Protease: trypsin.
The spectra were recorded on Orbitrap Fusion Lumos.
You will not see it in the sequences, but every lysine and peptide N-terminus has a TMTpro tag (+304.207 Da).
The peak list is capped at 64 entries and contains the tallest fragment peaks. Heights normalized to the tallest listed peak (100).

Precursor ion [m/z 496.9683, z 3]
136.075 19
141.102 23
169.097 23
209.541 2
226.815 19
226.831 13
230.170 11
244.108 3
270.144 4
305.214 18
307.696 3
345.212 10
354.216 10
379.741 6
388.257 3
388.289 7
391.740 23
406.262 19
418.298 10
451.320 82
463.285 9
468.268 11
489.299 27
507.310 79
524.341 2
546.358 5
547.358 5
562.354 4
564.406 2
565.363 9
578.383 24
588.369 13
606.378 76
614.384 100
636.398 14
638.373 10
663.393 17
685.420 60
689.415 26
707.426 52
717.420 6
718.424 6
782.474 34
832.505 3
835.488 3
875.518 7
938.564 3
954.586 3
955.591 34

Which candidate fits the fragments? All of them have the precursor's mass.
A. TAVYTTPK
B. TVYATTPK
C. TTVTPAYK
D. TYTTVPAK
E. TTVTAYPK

C

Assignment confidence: firm, 99%
Assigned peaks: 451.32 is y1 | 614.38 is y2 | 307.70 is y2 2+ | 685.42 is y3 | 782.47 is y4 | 391.74 is y4 2+ | 406.26 is b1 | 507.31 is b2 | 606.38 is b3 | 707.43 is b4 | 875.52 is b6 | 489.30 is b2-H2O | 588.37 is b3-H2O | 689.42 is b4-H2O | 578.38 is a3 | 141.10 is PA-CO internal | 169.10 is PA internal | 270.14 is TPA internal | 136.08 is imm Y | 305.21 is whole tag